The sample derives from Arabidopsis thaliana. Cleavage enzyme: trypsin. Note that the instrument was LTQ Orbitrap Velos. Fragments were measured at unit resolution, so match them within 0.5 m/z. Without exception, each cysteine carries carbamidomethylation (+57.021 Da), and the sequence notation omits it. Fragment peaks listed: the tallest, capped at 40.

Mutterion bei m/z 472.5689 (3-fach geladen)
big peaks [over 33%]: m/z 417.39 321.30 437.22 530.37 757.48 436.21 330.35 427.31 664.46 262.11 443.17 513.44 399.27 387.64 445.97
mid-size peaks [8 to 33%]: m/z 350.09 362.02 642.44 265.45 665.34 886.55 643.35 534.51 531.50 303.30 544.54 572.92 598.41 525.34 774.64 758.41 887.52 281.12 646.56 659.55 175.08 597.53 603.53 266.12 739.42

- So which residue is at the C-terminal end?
  Arginine, symbol R.

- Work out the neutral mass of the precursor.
  1414.685 Da = 3 × (m/z − 1.00728).

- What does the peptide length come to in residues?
  A total of 11 residues.

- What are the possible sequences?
  LMFHINEVCPR 0.98

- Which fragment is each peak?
  175.08 -> y1, 265.45 -> b4^2, 266.12 -> y4^2, 387.64 -> y6^2, 443.17 -> b7^2, 572.92 -> b9^2, 642.44 -> b5

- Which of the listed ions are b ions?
  b4, b5, b7 and b9.